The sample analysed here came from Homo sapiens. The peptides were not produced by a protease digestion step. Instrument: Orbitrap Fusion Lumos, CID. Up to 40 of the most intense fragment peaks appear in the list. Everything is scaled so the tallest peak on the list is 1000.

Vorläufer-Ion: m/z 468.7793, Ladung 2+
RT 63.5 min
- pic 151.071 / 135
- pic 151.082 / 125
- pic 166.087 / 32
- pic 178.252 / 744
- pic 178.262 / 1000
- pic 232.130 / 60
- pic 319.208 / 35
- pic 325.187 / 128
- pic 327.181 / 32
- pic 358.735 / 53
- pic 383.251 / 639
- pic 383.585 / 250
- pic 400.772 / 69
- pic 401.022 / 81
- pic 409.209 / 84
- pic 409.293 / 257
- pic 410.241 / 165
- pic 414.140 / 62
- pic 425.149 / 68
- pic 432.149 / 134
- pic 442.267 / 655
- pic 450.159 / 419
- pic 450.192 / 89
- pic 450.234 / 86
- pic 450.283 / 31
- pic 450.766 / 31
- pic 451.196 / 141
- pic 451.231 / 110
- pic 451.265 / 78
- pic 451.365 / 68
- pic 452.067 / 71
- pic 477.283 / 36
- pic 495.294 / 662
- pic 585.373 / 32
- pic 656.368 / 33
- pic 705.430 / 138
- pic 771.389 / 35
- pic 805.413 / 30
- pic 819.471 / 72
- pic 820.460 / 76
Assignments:
232.130,y2
442.267,y4
495.294,b5
705.430,b7
819.471,b8
477.283,b5-H2O
325.187,PLN internal
Assignment: QVAPVPLNV (90%)
Chemical formula: C43H73N11O12
Mass error: +0.0 ppm
Matched intensity: 25%
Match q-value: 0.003
Species: Homo sapiens
Precursor neutral mass: 935.544 Da
Order taken from the database: Q1-V5, P6-L7